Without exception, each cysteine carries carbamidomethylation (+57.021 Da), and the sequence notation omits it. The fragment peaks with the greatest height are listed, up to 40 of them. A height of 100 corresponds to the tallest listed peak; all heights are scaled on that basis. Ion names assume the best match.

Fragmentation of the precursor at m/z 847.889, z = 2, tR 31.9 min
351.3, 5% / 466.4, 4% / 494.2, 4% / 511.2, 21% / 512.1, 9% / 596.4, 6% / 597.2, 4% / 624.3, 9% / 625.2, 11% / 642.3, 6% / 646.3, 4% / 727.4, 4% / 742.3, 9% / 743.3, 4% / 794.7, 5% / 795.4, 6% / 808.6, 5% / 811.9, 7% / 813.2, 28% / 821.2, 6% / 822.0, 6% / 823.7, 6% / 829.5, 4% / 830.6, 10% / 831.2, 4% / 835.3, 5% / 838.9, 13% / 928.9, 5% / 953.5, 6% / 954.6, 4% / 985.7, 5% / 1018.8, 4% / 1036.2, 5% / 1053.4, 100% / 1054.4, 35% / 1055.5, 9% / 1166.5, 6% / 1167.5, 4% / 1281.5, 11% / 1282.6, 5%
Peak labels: 742.3 y(5), 1053.4 y(8) +PTL, 1166.5 y(9) +I, 1281.5 y(10) +D, 642.3 b(6), 953.5 b(9) +PTL, 511.2 b(5)-H2O, 624.3 b(6)-H2O, 625.2 b(6)-NH3, 838.9 p-H2O 2+, 743.3 y(5) iso1, 954.6 b(9) iso1, 1054.4 y(8) iso1, 1167.5 y(9) iso1, 1282.6 y(10) iso1
Assignment: ENGIDIPTLCYDER
ID confidence: probable
Elemental formula: C71H111N19O27S | Calculated monoisotopic mass: 1693.7618 Da | Intensity explained: 60% | Bond coverage: 4 of 13 | Precursor neutral mass: 1693.763 Da | Stretches of unproven order: E1-I4, P7-L9, C10-R14

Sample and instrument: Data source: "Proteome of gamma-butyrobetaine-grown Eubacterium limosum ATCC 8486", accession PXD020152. Organism of origin: Eubacterium limosum. Recorded for this sample: strain: ATCC 8486; genome: CP019962.1; material: cells; treatment: gamma-butyrobetaine as growth substrate; dose: 50 mM; medium: defined anaerobic low salt medium. Enzyme: trypsin. Acquired on Orbitrap Fusion. Expect fragment mass errors of up to 0.5 m/z.